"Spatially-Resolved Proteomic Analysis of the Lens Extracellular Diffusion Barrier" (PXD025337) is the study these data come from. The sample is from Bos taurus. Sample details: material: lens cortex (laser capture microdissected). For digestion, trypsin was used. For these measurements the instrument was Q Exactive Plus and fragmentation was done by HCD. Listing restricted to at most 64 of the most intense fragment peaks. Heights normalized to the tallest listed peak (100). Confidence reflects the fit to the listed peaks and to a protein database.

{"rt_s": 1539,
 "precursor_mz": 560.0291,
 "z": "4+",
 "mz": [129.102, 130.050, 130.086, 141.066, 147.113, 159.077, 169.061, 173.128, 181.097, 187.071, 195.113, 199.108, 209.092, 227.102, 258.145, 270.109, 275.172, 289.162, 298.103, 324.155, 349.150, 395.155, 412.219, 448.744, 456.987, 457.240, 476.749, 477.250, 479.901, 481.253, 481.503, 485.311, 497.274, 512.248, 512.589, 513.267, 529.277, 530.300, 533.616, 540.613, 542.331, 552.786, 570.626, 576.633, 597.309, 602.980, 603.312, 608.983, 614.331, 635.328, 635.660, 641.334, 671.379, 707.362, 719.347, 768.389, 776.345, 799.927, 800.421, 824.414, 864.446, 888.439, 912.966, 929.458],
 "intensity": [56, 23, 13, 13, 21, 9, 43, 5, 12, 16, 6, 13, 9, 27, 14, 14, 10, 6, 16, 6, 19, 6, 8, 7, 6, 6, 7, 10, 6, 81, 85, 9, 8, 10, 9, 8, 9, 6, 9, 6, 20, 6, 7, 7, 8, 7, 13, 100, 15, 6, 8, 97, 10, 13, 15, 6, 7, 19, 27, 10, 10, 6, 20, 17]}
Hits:
* EGEPPEGKGEGLKEEEGPLQK	0.99
Molecular formula: C95H153N25O37
Explained intensity: 77%
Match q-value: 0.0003
Source protein: Filensin (BFSP1, Q06002)
Protein's organism: Bos taurus
Fragment assignments: y1-H2O (129.102), y1-NH3 (130.086), y1 (147.113), a2 (159.077), b2-H2O (169.061), b2 (187.071), int PP (195.113), int EP-CO (199.108), int EP-H2O (209.092), int EP (227.102), y2-NH3 (258.145), y2 (275.172), b3-H2O (298.103), int EPP (324.155), b4-H2O (395.155), int PEGK (412.219), b14(3+) (479.901), y18(4+) (481.253), y18(4+) M+1 (481.503), y4 (485.311), y9(2+) (529.277), y15(3+) (533.616), y5 (542.331), y16(3+) (576.633), y17(3+) (608.983), y11(2+) (614.331), y18(3+) (641.334), y6 (671.379), y13(2+) (707.362), b14(2+) (719.347), y15(2+) (799.927), y7 (800.421), y16(2+) (864.446), y17(2+) (912.966), y8 (929.458)